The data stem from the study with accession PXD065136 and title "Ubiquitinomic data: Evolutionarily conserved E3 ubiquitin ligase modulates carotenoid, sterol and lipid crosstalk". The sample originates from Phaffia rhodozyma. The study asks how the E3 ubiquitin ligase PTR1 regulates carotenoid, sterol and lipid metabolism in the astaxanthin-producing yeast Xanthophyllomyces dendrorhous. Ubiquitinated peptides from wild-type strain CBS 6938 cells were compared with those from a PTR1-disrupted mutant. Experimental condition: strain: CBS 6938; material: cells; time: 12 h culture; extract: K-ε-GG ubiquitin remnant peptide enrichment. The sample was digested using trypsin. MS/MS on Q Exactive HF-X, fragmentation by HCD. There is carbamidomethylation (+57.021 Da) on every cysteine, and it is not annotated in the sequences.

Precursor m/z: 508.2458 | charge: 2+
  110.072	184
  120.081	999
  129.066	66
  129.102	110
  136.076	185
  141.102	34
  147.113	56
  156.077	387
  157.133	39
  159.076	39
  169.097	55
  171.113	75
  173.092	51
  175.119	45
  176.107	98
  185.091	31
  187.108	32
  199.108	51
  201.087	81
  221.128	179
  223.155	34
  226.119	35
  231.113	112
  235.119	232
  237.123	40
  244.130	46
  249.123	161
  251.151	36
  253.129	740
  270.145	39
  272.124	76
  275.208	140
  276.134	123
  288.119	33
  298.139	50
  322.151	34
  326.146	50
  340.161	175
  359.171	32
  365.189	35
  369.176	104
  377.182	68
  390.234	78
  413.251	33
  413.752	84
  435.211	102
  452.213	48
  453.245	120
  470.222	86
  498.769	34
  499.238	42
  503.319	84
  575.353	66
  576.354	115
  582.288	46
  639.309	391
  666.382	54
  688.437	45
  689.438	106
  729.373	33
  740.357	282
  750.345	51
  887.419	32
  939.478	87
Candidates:
- GAFTGEISPH (prob. 0.99)
Molecular formula: C45H66N12O15 | Precursor mass error: -0.0 ppm | Matched intensity: 64% | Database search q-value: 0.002 | Protein's organism: Phaffia rhodozyma | Neutral mass: 1014.477 Da | Residues the ladder does not order: G1-A2
What each peak is: y1 at 156.077; y2 at 253.129; y3 at 340.161; y4 at 453.245; y5 at 582.288; y6 at 639.309; y7 at 740.357; y8 at 887.419; b2 at 129.066; b3 at 276.134; b4 at 377.182; y2-18 at 235.119; y3-18 at 322.151; y8-18^2+ at 435.211; b4-18 at 359.171; precursor-18^2+ at 499.238; int TG at 159.076; int SP at 185.091; int FT-28 at 221.128; int FT-18 at 231.113; int FT at 249.123; int TGE at 288.119; Imm-H at 110.072; Imm-F at 120.081